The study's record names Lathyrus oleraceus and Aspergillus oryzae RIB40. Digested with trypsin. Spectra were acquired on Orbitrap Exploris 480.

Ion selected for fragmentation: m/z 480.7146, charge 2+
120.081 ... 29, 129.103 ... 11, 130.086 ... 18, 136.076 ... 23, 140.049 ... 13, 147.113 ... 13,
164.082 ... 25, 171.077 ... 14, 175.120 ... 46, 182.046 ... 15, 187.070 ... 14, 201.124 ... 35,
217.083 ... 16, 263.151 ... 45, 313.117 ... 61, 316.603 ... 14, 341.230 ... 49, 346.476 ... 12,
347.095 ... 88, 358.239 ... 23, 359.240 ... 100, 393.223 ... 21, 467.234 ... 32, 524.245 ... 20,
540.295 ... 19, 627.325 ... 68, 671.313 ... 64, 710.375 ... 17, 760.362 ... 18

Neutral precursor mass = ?
In daltons, 959.415, from (m/z − 1.00728) × 2.

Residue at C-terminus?
It is arginine (R).

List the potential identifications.
ADM[Oxidation]SFFAR
Conf.: 0.99

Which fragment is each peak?
175.120: y1+ | 393.223: y3+ | 540.295: y4+ | 627.325: y5+ | 187.070: b2+ | 120.081: Imm-F

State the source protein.
Dihydrofolate reductase (AO090011000807, Q2TZL3, Aspergillus oryzae), residues 39 to 46.

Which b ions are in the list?
b2.